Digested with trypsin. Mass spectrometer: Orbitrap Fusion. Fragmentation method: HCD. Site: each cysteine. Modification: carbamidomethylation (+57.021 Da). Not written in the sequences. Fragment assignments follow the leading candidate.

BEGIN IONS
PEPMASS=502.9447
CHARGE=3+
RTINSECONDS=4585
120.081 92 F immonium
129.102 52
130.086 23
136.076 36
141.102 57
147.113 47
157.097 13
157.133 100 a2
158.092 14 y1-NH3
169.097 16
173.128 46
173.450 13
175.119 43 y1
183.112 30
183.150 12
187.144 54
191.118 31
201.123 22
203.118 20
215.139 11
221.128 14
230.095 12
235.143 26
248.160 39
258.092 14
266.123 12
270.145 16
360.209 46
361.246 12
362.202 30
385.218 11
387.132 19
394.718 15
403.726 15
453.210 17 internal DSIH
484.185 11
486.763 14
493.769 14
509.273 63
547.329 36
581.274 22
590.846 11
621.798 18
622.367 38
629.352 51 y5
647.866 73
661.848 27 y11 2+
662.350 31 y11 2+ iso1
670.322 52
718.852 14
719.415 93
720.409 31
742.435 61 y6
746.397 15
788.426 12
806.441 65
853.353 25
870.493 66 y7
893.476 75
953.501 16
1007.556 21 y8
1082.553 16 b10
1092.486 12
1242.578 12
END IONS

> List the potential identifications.
AIDSIHQLGFIHR
Confidence in the match: 0.99
Also possible: none close

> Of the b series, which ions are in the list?
b10.

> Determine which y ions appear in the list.
y1, y5, y6, y7, y8 and y11.

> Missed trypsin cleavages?
The peptide contains none.

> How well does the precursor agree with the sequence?
Calculated m/z 502.9440 implies an error of +1.3 ppm.